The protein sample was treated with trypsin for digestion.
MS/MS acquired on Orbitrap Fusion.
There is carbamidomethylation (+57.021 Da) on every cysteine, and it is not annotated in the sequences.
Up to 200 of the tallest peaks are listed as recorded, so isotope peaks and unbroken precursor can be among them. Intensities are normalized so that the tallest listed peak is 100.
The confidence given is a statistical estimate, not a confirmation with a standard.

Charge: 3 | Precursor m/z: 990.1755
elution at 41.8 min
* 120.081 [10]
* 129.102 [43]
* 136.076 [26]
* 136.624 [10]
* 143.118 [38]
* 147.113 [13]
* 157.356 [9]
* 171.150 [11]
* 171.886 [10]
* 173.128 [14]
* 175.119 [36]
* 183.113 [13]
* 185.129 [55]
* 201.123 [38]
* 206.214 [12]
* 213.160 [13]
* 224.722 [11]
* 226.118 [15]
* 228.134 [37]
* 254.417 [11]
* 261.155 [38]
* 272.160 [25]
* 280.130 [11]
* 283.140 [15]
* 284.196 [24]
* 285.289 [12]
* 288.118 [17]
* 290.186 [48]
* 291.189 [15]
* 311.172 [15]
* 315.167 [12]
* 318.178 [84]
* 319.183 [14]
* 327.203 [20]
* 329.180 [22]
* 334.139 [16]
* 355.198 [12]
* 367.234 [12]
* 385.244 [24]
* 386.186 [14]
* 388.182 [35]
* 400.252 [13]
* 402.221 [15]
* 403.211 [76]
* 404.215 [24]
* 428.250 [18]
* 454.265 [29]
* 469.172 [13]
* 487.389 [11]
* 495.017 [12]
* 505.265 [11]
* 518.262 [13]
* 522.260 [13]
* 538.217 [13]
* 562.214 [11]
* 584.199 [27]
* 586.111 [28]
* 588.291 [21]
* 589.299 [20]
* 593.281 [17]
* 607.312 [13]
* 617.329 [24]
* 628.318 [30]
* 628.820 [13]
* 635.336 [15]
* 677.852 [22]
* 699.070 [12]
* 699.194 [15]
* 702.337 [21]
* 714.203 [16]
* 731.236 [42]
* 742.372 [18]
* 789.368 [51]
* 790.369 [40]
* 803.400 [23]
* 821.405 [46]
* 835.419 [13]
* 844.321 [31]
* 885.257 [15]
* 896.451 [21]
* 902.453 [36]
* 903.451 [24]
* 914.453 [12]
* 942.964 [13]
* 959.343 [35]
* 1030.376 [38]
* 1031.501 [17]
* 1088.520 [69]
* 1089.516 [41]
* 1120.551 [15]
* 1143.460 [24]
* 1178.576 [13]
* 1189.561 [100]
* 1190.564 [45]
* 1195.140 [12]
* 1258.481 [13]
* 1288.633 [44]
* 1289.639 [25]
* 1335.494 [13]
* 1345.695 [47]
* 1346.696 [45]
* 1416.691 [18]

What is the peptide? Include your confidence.
1. ISQVDAQATLGNGVVVQVTGELSNGGAPMR 99%

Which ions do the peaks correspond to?
a2 at 173.128 | y1 at 175.119 | b2-H2O at 183.113 | b2 at 201.123 | internal-GAP at 226.118 | internal-TLG at 272.160 | internal-GGAP at 283.140 | internal-TGE at 288.118 | b3-H2O at 311.172 | internal-SQV at 315.167 | internal-VVQ at 327.203 | b3 at 329.180 | y3-NH3 at 386.186 | a4 at 400.252 | y3 at 403.211 | y3 iso1 at 404.215 | b4 at 428.250 | y6 at 588.291 | y7 at 702.337 | b7 at 742.372 | y8 at 789.368 | y8 iso1 at 790.369 | b9-H2O at 896.451 | y9 at 902.453 | y9 iso1 at 903.451 | b9 at 914.453 | y10 at 1031.501 | y11 at 1088.520 | y11 iso1 at 1089.516 | y12 at 1189.561 | y12 iso1 at 1190.564 | y13 at 1288.633 | y13 iso1 at 1289.639 | y14 at 1416.691

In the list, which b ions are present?
b2, b3, b4, b7 and b9.